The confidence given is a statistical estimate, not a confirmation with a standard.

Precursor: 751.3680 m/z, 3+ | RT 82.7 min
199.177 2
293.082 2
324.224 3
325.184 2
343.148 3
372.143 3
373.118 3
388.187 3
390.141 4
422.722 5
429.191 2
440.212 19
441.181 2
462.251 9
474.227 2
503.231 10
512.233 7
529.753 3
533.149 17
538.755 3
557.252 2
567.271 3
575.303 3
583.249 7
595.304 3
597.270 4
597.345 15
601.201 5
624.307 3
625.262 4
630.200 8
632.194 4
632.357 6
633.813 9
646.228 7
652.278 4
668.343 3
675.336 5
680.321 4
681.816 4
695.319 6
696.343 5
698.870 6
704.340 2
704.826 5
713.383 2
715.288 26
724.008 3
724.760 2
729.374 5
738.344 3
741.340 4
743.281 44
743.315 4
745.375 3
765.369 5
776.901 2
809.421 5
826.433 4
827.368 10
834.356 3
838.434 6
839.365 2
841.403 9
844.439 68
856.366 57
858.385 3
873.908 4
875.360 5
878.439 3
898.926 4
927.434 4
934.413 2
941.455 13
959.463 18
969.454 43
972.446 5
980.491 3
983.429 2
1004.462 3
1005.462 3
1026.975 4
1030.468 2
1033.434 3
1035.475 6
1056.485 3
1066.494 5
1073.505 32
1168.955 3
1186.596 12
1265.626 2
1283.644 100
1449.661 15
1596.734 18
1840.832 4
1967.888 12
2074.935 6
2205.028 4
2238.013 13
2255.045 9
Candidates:
- C[+57.0215]PDC[+57.0215]PILLPLNDPNGLESVK selected as M+1 [highly likely, 85%]
Mods: carbamidomethylation on C1 and carbamidomethylation on C4
Chemical formula: C97H159N25O32S2
Calculated mass: 2250.1024 Da
Order not shown by the fragments: C1-D3, L10-N14, G15-L16, E17-K20
Peak labels:
y4	462.251
y6 +GL	632.357
b3 +C[+57.0215]PD	373.118
b4 +C[+57.0215]	533.149
b5 +P	630.200
b6 +I	743.281
b7 +L	856.366
b8 +L	969.454
b9 +P	1066.494
y7-NH3	729.374
y8-NH3	826.433
y9-NH3	941.455
y12-NH3	1265.626
a6	715.288
precursor-NH3^3+	745.375
internal PIL	324.224
internal PLN	325.184
internal PLND	440.212
internal PDC[+57.0215]PI	583.249

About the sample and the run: Cleaved with trypsin. Analysis was carried out on timsTOF Pro.